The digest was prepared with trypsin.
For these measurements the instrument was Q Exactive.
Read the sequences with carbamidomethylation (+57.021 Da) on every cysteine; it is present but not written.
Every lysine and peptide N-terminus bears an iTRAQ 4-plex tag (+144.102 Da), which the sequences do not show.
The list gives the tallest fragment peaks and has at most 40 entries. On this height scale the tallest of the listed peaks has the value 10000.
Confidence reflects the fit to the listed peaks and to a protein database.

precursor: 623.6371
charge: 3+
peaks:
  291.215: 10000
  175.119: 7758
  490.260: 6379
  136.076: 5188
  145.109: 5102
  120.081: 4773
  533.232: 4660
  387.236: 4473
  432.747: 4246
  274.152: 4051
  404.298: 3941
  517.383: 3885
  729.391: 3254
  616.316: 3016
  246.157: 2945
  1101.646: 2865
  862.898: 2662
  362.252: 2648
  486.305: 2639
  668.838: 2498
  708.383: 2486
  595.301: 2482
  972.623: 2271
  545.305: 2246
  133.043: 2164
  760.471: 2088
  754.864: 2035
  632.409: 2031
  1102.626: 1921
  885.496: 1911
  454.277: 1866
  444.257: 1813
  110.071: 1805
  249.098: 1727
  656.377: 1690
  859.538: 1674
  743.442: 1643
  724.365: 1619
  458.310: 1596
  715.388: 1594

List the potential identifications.
TDGDIEDDRLAAMFR
Certainty: very high, 99%
Not ruled out: none

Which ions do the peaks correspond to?
175.119  y1
490.260  y8²⁺
145.109  whole tag
120.081  Imm-F
533.232  b4
432.747  y7²⁺
246.157  b1
668.838  y11²⁺
708.383  y6
595.301  y5
754.864  y13²⁺

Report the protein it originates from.
Acetyl-CoA carboxylase 1 (Acaca, Q5SWU9), residues 1294 to 1308.

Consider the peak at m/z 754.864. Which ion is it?
m/z: 754.864 | Ion: y13²⁺ | Description: the last 13 residues (GDIEDDRLAAMFR), charge 2+

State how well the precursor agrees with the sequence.
Referenced to the computed m/z of 623.6358, the error is +2.1 ppm.